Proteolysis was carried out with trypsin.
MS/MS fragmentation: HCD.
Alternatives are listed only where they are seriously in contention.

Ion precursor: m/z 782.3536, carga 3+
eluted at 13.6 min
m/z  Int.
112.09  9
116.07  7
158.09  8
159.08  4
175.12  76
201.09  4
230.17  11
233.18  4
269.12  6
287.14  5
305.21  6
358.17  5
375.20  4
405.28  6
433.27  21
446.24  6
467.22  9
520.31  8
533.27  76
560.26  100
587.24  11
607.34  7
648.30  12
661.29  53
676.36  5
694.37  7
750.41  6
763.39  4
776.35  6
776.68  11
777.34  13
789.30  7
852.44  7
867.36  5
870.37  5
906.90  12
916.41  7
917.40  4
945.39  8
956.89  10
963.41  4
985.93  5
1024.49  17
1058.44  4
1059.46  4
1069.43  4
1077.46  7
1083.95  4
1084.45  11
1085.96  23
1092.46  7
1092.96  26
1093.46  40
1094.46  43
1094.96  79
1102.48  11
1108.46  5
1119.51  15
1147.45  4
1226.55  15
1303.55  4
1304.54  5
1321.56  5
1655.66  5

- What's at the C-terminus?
  The residue is arginine (R).

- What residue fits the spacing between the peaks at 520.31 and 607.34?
  The residue mass of serine (S) is 87.03, which matches the gap of 87.03.

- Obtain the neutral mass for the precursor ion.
  2344.039 Da, where the mass equals 3 times (m/z − 1.00728).

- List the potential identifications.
  [TMTpro]-QSSSSAGDSDGEREDSAAER (0.99)

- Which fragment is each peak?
  immonium R-NH3 = 112.09 | y1-NH3 = 158.09 | int(SA) = 159.08 | y1 = 175.12 | int(AE) = 201.09 | y2-NH3 = 287.14 | intact tag = 305.21 | y3-NH3 = 358.17 | y3 = 375.20 | a1 = 405.28 | b1 = 433.27 | y4 = 446.24 | y8++ = 467.22 | b2 = 520.31 | y5 = 533.27 | y10++ = 560.26 | b3 = 607.34 | y6 = 648.30 | y12++ = 661.29 | b4-H2O = 676.36 | b4 = 694.37 | b5-H2O = 763.39 | precursor-H2O+++ = 776.35 | precursor-NH3+++ = 776.68 | y7 = 777.34 | b6 = 852.44 | b15++ = 906.90 | y8-NH3 = 916.41 | y19++ = 956.89 | b17++ = 985.93 | b8 = 1024.49 | b19-NH3++ = 1077.46 | y10-NH3 = 1102.48 | y10 = 1119.51 | b10 = 1226.55 | y12-H2O = 1303.55 | y12-NH3 = 1304.54 | y12 = 1321.56

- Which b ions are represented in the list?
  b1, b2, b3, b4, b6, b8, b10, b15 and b17.

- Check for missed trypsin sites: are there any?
  It contains 1, located after R13.

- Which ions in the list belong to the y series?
  y1, y3, y4, y5, y6, y7, y8, y10, y12 and y19.